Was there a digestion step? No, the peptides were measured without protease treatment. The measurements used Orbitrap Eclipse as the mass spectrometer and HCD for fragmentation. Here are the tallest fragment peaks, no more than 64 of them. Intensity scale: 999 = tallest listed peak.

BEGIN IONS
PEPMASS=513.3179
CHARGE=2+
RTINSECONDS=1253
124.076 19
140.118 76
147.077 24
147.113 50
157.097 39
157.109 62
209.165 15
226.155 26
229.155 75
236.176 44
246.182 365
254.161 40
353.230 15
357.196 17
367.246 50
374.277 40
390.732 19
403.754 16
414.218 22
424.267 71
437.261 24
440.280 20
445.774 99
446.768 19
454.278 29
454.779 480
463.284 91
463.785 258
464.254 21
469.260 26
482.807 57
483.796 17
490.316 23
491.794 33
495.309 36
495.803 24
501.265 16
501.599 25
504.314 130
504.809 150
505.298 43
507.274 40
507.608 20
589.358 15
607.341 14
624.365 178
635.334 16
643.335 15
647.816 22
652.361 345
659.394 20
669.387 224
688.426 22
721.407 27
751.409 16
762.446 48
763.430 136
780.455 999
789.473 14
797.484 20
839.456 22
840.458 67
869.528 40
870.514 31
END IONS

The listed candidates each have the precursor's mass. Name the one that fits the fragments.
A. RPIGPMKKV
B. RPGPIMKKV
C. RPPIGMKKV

Result: A, RPIGPMKKV. Matched ions (b and y): 11 for A, 8 for B and 8 for C.

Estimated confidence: 99%
Annotated peaks:
229.155	y2-NH3
246.182	y2
254.161	b2
357.196	int. PMK
367.246	b3
374.277	y3
390.732	b7++
414.218	int. GPMK
424.267	b4
445.774	b8-H2O++
454.779	b8++
504.314	prec-H2O++
504.809	prec-NH3++
624.365	a6
635.334	b6-NH3
652.361	b6
659.394	y6
762.446	b7-H2O
763.430	b7-NH3
780.455	b7
869.528	y8